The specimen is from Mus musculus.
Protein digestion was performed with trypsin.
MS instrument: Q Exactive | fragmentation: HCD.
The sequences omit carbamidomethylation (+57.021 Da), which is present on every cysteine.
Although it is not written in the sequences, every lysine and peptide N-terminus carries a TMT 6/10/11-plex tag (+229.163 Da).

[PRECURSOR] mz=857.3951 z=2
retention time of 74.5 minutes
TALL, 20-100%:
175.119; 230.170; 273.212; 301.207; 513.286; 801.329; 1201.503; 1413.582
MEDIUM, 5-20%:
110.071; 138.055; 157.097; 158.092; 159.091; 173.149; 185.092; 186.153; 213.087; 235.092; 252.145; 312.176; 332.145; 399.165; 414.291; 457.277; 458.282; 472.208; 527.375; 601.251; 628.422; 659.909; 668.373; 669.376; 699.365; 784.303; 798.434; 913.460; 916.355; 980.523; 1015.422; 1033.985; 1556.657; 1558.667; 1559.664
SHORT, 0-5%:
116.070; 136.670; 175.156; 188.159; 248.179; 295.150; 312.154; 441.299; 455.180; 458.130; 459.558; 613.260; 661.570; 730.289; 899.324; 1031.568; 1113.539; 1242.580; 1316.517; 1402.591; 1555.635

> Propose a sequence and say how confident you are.
APDWVDAEECHR (99%)

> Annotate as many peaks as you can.
immonium H 110.071, y1-NH3+ 158.092, immonium W 159.091, y1+ 175.119, internal PD-CO 185.092, internal PD 213.087, whole tag 230.170, a1+ 273.212, y2-NH3+ 295.150, b1+ 301.207, y2+ 312.176, internal PDW 399.165, y3-NH3+ 455.180, y3+ 472.208, b3+ 513.286, y4+ 601.251, internal PDWVD 613.260, b4+ 699.365, y5+ 730.289, y6-NH3+ 784.303, b5+ 798.434, y6+ 801.329, y7-NH3+ 899.324, b6+ 913.460, y7+ 916.355, y8+ 1015.422, b8+ 1113.539, y9+ 1201.503, b9+ 1242.580, y11+ 1413.582

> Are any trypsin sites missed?
No.

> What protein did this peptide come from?
Hepatocyte growth factor-regulated tyrosine kinase substrate (Hgs, Q99LI8), residues 157 to 168.

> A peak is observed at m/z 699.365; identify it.
The signal at m/z 699.365 corresponds to b4+, namely the first 4 residues (APDW), charge 1+.